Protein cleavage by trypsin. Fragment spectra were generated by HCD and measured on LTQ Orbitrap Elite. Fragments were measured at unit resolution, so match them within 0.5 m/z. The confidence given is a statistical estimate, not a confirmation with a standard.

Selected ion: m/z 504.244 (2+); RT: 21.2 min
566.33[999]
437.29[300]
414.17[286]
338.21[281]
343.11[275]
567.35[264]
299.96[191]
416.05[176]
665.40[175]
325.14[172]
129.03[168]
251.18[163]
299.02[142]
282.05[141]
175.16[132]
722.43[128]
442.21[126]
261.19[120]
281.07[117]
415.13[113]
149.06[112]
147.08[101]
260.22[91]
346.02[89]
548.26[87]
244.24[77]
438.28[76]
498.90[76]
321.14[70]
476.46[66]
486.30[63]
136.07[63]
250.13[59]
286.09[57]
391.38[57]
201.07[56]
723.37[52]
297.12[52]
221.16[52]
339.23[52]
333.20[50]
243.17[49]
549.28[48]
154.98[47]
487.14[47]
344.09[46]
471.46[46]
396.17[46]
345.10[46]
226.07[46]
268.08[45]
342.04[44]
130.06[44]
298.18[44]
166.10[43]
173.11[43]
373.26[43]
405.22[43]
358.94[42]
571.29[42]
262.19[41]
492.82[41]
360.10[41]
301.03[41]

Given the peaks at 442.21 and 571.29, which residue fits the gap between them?
Delta = 129.08; match: glutamate (E) (residue mass 129.04).

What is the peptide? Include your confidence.
1) [Gln->pyro-Glu]-QSSGVEVYR 0.99

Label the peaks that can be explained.
136.07: immonium Y, 175.16: y1, 268.08: b3-H2O, 286.09: b3, 321.14: y2-NH3, 325.14: b4-H2O, 338.21: y2, 343.11: b4, 437.29: y3, 438.28: y3 isotope, 442.21: b5, 566.33: y4, 567.35: y4 isotope, 571.29: b6, 665.40: y5, 722.43: y6, 723.37: y6 isotope

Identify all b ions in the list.
b3, b4, b5 and b6.

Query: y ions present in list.
y1, y2, y3, y4, y5 and y6.

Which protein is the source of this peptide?
Peptidase S74 domain-containing protein (Ccel_1519, B8I245, Ruminiclostridium cellulolyticum), residues 328 to 336.

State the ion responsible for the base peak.
m/z 566.33, ion y4, the last 4 residues (EVYR), charge 1+.